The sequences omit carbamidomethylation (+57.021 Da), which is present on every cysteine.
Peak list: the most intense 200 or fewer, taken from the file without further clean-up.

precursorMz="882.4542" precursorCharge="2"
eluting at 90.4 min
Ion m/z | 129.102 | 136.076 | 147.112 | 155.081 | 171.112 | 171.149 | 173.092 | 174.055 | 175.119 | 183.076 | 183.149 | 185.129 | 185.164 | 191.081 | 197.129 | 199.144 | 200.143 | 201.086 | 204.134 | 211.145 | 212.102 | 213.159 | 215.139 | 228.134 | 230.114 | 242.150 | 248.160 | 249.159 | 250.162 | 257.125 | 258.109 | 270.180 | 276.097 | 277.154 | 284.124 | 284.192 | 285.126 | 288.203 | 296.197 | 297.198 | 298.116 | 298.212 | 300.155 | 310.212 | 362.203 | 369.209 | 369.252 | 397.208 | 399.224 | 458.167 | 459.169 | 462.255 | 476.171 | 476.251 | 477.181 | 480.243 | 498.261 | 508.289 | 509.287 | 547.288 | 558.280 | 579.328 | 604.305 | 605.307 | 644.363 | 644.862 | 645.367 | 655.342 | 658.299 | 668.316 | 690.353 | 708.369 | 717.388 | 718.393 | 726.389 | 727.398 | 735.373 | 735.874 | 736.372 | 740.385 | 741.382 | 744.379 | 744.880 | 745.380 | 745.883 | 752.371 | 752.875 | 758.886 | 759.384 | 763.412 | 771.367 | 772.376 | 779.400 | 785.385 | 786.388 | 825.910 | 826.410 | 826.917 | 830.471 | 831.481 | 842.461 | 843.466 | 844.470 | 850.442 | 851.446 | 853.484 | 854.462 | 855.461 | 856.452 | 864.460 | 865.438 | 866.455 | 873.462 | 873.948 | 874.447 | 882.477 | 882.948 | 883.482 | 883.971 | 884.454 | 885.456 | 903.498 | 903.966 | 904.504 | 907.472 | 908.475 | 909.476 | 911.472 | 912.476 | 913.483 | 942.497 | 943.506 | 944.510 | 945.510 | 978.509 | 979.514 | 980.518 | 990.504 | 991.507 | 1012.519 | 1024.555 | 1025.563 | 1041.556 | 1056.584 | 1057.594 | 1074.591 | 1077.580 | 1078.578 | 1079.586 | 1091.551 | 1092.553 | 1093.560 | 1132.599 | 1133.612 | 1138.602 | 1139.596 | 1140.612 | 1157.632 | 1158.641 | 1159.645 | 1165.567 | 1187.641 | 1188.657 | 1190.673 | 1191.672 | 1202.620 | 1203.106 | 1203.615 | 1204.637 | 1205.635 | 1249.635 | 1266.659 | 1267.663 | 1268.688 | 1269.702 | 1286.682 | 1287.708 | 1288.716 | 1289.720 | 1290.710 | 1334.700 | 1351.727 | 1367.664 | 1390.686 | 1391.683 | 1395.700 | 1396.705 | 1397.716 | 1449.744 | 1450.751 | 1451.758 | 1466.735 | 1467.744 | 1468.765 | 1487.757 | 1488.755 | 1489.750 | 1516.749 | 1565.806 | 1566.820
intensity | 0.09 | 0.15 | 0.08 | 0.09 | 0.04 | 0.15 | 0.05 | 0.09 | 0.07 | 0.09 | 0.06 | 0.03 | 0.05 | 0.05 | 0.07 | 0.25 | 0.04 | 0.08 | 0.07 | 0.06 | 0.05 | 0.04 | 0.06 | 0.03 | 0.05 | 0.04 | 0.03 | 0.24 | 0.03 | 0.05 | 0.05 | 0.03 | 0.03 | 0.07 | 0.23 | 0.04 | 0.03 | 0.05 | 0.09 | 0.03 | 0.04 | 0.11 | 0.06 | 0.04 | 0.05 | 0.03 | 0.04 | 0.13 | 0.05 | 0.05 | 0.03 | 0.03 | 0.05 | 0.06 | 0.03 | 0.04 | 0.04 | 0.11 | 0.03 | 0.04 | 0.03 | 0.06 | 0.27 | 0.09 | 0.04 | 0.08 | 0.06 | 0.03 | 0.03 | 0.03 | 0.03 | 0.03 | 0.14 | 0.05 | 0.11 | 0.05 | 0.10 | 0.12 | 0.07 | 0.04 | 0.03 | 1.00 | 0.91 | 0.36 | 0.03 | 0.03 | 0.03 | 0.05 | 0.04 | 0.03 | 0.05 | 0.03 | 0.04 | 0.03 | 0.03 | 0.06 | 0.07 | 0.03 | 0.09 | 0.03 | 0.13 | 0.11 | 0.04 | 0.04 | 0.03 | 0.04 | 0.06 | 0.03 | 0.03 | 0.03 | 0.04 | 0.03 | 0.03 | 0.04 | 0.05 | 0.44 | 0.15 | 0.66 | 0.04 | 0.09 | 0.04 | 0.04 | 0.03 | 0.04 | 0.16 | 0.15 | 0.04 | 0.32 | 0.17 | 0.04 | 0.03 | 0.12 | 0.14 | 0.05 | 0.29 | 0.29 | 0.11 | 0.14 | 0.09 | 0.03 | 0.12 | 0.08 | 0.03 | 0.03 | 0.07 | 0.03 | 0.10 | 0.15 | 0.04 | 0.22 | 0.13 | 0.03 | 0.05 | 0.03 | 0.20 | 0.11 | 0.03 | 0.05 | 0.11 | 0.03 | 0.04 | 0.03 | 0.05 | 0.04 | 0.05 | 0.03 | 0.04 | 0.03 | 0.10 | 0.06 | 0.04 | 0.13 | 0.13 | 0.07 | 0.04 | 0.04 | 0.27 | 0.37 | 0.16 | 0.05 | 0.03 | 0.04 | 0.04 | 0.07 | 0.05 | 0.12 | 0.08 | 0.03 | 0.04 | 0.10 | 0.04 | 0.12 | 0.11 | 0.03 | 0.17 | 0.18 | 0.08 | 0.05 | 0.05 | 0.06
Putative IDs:
1. LYPGELTCLLGANGTGK [0.99]
Mods: only the fixed ones; Elemental formula: C77H126N20O25S; Theoretical neutral mass: 1762.8924 Da; Intensity explained: 35%; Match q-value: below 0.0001; Order taken from the database: G4-E5, G14-T15
Peak assignments:
129.102,y1-H2O+
136.076,Imm-Y
147.112,y1+
204.134,y2+
242.150,internal LGA
249.159,a2+
250.162,a2+ isotope
277.154,b2+
284.124,internal PGE
285.126,internal PGE isotope
300.155,internal GEL
362.203,y4+
397.208,internal PGEL
476.251,y5+
547.288,y6+
604.305,y7+
605.307,y7+ isotope
655.342,b6-H2O+
717.388,y8+
718.393,y8+ isotope
735.373,y15-H2O++
735.874,y15-NH3++
736.372,y15-NH3++ isotope
744.379,y15++
744.880,y15++ isotope
745.380,y15++ 2nd isotope
745.883,y15++ 3rd isotope
825.910,y16++
826.410,y16++ isotope
826.917,y16++ 2nd isotope
830.471,y9+
831.481,y9+ isotope
873.948,p-NH3++
874.447,p-NH3++ isotope
990.504,y10+
991.507,y10+ isotope
1091.551,y11+
1092.553,y11+ isotope
1093.560,y11+ 2nd isotope
1204.637,y12+
1205.635,y12+ isotope
1390.686,y14+
1391.683,y14+ isotope
1487.757,y15+
1488.755,y15+ isotope
1489.750,y15+ 2nd isotope
Likely interfering peptide: VVVAEQNLGQFAGYLR [z=2] - y1+ 175.119, b2+ 199.144, y2+ 288.203, b3+ 298.212, b4+ 369.252, y4+ 508.289, y5+ 579.328, y6+ 726.389, y8+ 911.472, y9+ 1024.555, y10+ 1138.602, y11+ 1266.659, y12+ 1395.700, y13+ 1466.735, y14+ 1565.806

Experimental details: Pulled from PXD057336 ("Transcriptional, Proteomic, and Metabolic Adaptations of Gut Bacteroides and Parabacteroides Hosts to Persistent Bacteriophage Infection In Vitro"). Protein digestion was performed with trypsin. The measurements used Orbitrap Exploris 480 as the mass spectrometer and HCD for fragmentation.